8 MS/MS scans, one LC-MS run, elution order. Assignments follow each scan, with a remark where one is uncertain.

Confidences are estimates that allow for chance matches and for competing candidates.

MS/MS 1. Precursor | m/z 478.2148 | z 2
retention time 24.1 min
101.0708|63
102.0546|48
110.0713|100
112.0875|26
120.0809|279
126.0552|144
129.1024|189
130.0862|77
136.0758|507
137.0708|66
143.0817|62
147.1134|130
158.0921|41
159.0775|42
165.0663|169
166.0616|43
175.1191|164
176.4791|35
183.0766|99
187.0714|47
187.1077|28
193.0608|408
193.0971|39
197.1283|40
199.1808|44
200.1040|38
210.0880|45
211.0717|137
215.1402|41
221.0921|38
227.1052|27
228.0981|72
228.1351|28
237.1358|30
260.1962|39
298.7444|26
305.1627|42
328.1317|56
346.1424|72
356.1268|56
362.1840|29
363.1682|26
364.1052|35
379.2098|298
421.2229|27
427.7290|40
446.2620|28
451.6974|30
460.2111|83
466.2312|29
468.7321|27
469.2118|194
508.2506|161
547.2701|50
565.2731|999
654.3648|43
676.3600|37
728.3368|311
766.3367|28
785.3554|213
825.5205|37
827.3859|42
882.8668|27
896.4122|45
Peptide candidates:
#1 (ac)-QGYGEGFR [secure, 99%]
Molecular formula: C42H58N12O14
Calculated monoisotopic mass: 954.4195 Da
Error: -4.7 ppm
Explained intensity: 61%
Assigned peaks:
- 175.1191: y(1)
- 379.2098: y(3)
- 508.2506: y(4)
- 565.2731: y(5)
- 728.3368: y(6)
- 785.3554: y(7)
- 228.0981: b(2)
- 158.0921: y(1)-NH3
- 305.1627: y(2)-NH3
- 362.1840: y(3)-NH3
- 210.0880: b(2)-H2O
- 211.0717: b(2)-NH3
- 143.0817: a(1)
- 200.1040: a(2)
- 363.1682: a(3)
- 469.2118: precursor-H2O++
- 159.0775: internal-GE-CO
- 187.0714: internal-GE
- 193.0971: internal-GY-CO
- 221.0921: internal-GY
- 101.0708: imm(Q)
- 102.0546: imm(E)
- 112.0875: imm(R-NH3)
- 120.0809: imm(F)
- 136.0758: imm(Y)

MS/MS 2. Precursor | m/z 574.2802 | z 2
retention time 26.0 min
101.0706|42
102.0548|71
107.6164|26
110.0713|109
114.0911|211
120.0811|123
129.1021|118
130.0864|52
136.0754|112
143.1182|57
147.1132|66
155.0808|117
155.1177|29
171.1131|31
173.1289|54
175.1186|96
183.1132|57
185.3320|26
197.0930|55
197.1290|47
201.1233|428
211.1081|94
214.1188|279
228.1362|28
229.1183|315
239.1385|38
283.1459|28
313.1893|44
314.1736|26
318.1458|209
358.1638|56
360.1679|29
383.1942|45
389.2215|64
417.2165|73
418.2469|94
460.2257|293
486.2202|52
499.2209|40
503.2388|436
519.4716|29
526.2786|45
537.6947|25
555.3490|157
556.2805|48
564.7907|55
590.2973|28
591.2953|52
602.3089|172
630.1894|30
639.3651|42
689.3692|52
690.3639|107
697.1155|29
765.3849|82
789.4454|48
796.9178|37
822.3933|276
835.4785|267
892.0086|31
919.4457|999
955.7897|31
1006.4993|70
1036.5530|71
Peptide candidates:
#1 (ac)-VSPGYVPAC(cam)R [secure, 99%]
Molecular formula: C50H78N14O15S
Calculated monoisotopic mass: 1146.5492 Da
Error: -2.9 ppm
Explained intensity: 56%
Protein: Thyroglobulin (TG, P01266)
Assigned peaks:
- 175.1186: y(1)
- 503.2388: y(4)
- 602.3089: y(5)
- 822.3933: y(7)
- 919.4457: y(8)
- 460.2257: y(8)++
- 229.1183: b(2)
- 383.1942: b(4)
- 211.1081: b(2)-H2O
- 114.0911: a(1)
- 201.1233: a(2)
- 155.0808: internal-PG
- 197.1290: internal-VP
- 318.1458: internal-PGY
- 417.2165: internal-PGYV
- 136.0754: imm(Y)

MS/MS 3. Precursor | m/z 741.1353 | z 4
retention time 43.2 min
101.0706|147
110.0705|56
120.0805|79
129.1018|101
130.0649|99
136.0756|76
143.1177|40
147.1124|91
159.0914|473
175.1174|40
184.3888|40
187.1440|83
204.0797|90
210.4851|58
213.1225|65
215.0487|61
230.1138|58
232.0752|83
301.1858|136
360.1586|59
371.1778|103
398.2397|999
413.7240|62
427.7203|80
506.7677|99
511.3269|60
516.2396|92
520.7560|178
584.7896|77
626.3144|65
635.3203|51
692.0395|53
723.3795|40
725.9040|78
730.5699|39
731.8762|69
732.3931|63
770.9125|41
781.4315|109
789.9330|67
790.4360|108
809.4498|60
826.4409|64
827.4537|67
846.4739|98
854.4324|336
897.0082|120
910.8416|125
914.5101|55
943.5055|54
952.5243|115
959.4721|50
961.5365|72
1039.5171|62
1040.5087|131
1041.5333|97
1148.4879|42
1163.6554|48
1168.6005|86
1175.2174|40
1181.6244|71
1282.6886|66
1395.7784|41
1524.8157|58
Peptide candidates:
#1 AC(cam)QRPQLWQTIQTQGHFQLQLPPGK isolated at M+1 [favoured, 80%]
Assigned peaks:
- 147.1124: y(1)
- 301.1858: y(3)
- 398.2397: y(4)
- 511.3269: y(5)
- 725.9040: y(13)++
- 789.9330: y(14)++
- 846.4739: y(15)++
- 232.0752: b(2)
- 516.2396: b(4)
- 371.1778: b(6)++
- 854.4324: b(7)
- 427.7203: b(7)++
- 1040.5087: b(8)
- 520.7560: b(8)++
- 584.7896: b(9)++
- 635.3203: b(10)++
- 129.1018: y(1)-H2O
- 626.3144: b(10)-H2O++
- 204.0797: a(2)
- 826.4409: a(7)
- 230.1138: internal-QT
- 101.0706: imm(Q)
- 110.0705: imm(H)
- 120.0805: imm(F)
- 159.0914: imm(W)
- 790.4360: y(14)++ 13C

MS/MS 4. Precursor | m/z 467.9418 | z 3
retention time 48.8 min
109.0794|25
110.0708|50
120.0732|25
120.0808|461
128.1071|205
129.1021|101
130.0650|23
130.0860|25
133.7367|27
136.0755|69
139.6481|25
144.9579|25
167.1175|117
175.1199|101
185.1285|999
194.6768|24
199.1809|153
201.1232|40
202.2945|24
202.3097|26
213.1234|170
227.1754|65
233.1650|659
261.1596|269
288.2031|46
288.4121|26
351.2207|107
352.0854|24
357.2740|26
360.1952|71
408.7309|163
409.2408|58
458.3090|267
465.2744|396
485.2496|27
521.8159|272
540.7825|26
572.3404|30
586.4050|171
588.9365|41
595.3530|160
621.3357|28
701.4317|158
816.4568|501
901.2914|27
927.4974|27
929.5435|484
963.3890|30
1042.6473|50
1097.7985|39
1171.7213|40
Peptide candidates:
#1 (ac)-GLFIIDDKGILR [secure, 99%]
Molecular formula: C65H108N16O18
Calculated monoisotopic mass: 1400.8028 Da
Error: +0.6 ppm
Explained intensity: 81%
Assigned peaks:
- 175.1199: y(1)
- 288.2031: y(2)
- 458.3090: y(4)
- 586.4050: y(5)
- 701.4317: y(6)
- 351.2207: y(6)++
- 816.4568: y(7)
- 408.7309: y(7)++
- 929.5435: y(8)
- 465.2744: y(8)++
- 521.8159: y(9)++
- 595.3530: y(10)++
- 213.1234: b(2)
- 360.1952: b(3)
- 185.1285: a(2)
- 199.1809: internal-II-CO
- 227.1754: internal-II
- 233.1650: internal-LF-CO
- 261.1596: internal-LF
- 120.0808: imm(F)

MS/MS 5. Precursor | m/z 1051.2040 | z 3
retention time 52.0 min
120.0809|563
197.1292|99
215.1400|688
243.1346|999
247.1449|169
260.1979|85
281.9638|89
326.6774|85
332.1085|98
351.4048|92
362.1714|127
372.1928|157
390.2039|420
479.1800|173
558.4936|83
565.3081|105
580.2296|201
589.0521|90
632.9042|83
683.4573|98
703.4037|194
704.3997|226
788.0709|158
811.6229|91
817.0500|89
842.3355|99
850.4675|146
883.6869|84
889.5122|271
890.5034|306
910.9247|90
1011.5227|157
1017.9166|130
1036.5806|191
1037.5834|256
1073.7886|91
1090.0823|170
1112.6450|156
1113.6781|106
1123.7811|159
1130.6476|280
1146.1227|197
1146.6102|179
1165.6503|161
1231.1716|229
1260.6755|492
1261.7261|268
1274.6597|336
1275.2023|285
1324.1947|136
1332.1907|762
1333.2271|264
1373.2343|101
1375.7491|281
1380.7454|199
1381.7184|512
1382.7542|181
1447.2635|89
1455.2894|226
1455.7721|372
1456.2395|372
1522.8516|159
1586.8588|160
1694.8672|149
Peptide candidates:
#1 ELFVDSGLLRPMVEGQ(deam)SQQFSVSENLLK [uncertain, 40%]
#2 ELFVDSGLLRPMVEGQSQ(deam)QFSVSENLLK [outside chance, 30%]
#3 ELFVDSGLLRPMVEGQSQQ(deam)FSVSENLLK [outside chance, 15%]
The doubt is over which residue is modified.
Protein: Thyroglobulin (TG, P01266)
Assigned peaks under the best match:
- 260.1979: y(2)
- 703.4037: y(6)
- 889.5122: y(8)
- 1036.5806: y(9)
- 1694.8672: y(15)
- 1011.5227: y(18)++
- 1231.1716: y(22)++
- 1274.6597: y(23)++
- 1332.1907: y(24)++
- 1381.7184: y(25)++
- 243.1346: b(2)
- 390.2039: b(3)
- 1130.6476: b(10)
- 1586.8588: b(14)
- 1146.6102: y(10)-H2O
- 372.1928: b(3)-H2O
- 215.1400: a(2)
- 362.1714: internal-FVD
- 120.0809: imm(F)

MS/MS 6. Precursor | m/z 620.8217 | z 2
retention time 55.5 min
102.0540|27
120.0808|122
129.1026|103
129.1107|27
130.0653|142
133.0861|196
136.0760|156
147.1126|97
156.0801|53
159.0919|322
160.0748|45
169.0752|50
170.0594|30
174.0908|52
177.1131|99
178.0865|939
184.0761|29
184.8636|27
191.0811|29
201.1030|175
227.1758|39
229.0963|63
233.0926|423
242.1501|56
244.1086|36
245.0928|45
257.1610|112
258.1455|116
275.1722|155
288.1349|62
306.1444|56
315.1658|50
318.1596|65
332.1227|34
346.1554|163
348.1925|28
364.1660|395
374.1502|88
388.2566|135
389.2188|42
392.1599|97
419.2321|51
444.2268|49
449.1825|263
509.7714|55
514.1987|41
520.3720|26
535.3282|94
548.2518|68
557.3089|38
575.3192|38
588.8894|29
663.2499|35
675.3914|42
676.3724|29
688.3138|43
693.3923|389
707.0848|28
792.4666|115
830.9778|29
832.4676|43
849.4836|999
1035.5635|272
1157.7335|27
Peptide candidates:
#1 (ac)-YWGVASFLQK [secure, 99%]
Molecular formula: C61H85N13O15
Calculated monoisotopic mass: 1239.6288 Da
Error: +0.0 ppm
Explained intensity: 72%
Protein: Retinol-binding protein 4 (RBP4, P02753)
Assigned peaks:
- 147.1126: y(1)
- 275.1722: y(2)
- 388.2566: y(3)
- 535.3282: y(4)
- 693.3923: y(6)
- 792.4666: y(7)
- 849.4836: y(8)
- 1035.5635: y(9)
- 392.1599: b(2)
- 449.1825: b(3)
- 548.2518: b(4)
- 129.1026: y(1)-H2O
- 257.1610: y(2)-H2O
- 258.1455: y(2)-NH3
- 675.3914: y(6)-H2O
- 676.3724: y(6)-NH3
- 509.7714: y(9)-NH3++
- 374.1502: b(2)-H2O
- 688.3138: b(6)-H2O
- 178.0865: a(1)
- 364.1660: a(2)
- 242.1501: internal-LQ
- 244.1086: internal-WG
- 288.1349: internal-ASF-H2O
- 306.1444: internal-ASF
- 315.1658: internal-GVAS
- 348.1925: internal-SFL
- 389.2188: internal-FLQ
- 419.2321: internal-ASFL
- 120.0808: imm(F)
- 136.0760: imm(Y)
- 159.0919: imm(W)

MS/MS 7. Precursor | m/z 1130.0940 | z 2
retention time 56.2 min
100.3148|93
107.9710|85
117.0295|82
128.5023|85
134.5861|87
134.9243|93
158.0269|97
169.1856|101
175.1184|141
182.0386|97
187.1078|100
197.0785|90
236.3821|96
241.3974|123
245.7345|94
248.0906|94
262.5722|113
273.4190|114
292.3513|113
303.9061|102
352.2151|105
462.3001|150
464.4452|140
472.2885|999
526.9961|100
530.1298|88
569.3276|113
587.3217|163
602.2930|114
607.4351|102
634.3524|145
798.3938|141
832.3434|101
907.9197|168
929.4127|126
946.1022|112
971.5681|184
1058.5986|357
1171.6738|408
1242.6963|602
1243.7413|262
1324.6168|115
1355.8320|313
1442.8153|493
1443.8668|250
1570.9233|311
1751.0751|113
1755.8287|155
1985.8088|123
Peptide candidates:
#1 VSLDSWQ(deam)SLALSSVVVDPSIR [favoured, 75%]
#2 VSLDSWQSLALSSVVVDPSIR isolated at M+1 [outside chance, 15%]
The extra dalton could be deamidation or an isotope peak.
Protein: Thyroglobulin (TG, P01266)
Assigned peaks under the best match:
- 175.1184: y(1)
- 472.2885: y(4)
- 587.3217: y(5)
- 971.5681: y(9)
- 1058.5986: y(10)
- 1171.6738: y(11)
- 1242.6963: y(12)
- 1442.8153: y(14)
- 187.1078: b(2)

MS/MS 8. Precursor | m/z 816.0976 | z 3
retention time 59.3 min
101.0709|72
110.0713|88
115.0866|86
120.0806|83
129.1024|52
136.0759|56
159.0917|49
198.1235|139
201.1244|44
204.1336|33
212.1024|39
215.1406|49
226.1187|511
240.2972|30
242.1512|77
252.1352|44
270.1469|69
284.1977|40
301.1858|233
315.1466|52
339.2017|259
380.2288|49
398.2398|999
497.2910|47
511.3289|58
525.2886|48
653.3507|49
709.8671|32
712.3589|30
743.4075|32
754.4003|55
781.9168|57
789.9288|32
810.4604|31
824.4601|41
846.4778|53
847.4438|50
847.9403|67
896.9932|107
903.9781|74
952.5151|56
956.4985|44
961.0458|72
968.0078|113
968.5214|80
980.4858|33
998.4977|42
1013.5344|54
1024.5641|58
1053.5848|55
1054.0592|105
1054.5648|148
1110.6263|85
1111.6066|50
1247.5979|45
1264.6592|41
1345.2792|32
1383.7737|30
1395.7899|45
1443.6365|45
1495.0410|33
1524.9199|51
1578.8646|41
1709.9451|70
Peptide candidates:
#1 PQLWQTIQTQGHFQLQLPPGK isolated at M+1 [probable, 90%]
Molecular formula: C113H173N31O30
Calculated monoisotopic mass: 2444.2965 Da
Explained intensity: 75%
Protein: Thyroglobulin (TG, P01266)
Assigned peaks:
- 204.1336: y(2)
- 301.1858: y(3)
- 398.2398: y(4)
- 511.3289: y(5)
- 1578.8646: y(14)
- 789.9288: y(14)++
- 846.4778: y(15)++
- 896.9932: y(16)++
- 1054.0592: y(18)++
- 1110.6263: y(19)++
- 226.1187: b(2)
- 339.2017: b(3)
- 525.2886: b(4)
- 653.3507: b(5)
- 754.4003: b(6)
- 709.8671: b(12)++
- 847.4438: b(14)++
- 903.9781: b(15)++
- 968.0078: b(16)++
- 1024.5641: b(17)++
- 129.1024: y(1)-H2O
- 380.2288: y(4)-H2O
- 952.5151: y(17)-NH3++
- 1264.6592: b(11)-NH3
- 198.1235: a(2)
- 497.2910: a(4)
- 215.1406: internal-TI
- 242.1512: internal-QL
- 252.1352: internal-PPG
- 315.1466: internal-WQ
- 101.0709: imm(Q)
- 110.0713: imm(H)
- 120.0806: imm(F)
- 159.0917: imm(W)
- 847.9403: b(14)++ 13C
- 1054.5648: y(18)++ 13C

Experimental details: The sample was taken from Homo sapiens. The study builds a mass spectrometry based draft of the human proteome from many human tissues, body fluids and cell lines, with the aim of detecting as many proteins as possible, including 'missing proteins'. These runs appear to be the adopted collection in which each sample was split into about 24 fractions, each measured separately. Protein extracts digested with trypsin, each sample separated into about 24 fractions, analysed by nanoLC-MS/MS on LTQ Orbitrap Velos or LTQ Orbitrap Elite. The proteins were cleaved with trypsin. Fragmentation mode: HCD.